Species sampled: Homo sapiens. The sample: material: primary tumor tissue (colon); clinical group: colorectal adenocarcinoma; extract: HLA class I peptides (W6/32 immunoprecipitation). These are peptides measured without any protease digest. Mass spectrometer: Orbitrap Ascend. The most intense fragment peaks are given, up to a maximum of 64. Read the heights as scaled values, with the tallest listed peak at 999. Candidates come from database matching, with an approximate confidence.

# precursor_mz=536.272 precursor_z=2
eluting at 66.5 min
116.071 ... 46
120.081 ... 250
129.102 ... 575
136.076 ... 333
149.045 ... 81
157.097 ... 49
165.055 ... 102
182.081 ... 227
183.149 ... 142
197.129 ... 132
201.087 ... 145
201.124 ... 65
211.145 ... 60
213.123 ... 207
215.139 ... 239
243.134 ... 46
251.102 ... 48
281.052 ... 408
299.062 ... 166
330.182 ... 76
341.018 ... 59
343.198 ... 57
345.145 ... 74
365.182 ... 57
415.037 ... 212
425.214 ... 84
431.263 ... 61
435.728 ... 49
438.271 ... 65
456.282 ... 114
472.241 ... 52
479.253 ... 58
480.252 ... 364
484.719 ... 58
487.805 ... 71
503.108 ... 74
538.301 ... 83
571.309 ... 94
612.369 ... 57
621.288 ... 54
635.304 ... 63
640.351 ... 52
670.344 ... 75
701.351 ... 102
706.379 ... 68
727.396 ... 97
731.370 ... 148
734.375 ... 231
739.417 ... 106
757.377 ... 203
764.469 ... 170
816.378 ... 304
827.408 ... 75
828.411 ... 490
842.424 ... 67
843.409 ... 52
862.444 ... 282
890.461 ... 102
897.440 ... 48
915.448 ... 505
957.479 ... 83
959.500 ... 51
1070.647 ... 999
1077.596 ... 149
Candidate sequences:
* GVVDKIDYY - near certain, 99%
PTMs: none
Elemental formula: C50H74N10O16
Calculated monoisotopic mass: 1070.5284 Da
Matched intensity: 28%
Bonds covered: 6 of 8
Species: Homo sapiens
Measured neutral mass: 1070.529 Da
Order not fixed by the main ion series: G1-V2, K5-I6
Fragment ions: 182.08 is y(1) +Y | 345.15 is y(2) +Y | 701.35 is y(5) +KID | 816.38 is y(6) +D | 915.45 is y(7) +V | 157.10 is b(2) +GV | 612.37 is b(6) | 727.40 is b(7) +D | 890.46 is b(8) +Y | 897.44 is y(7)-H2O | 129.10 is a(2) | 343.20 is VDK internal | 456.28 is VDKI internal | 472.24 is DKID internal | 136.08 is immonium Y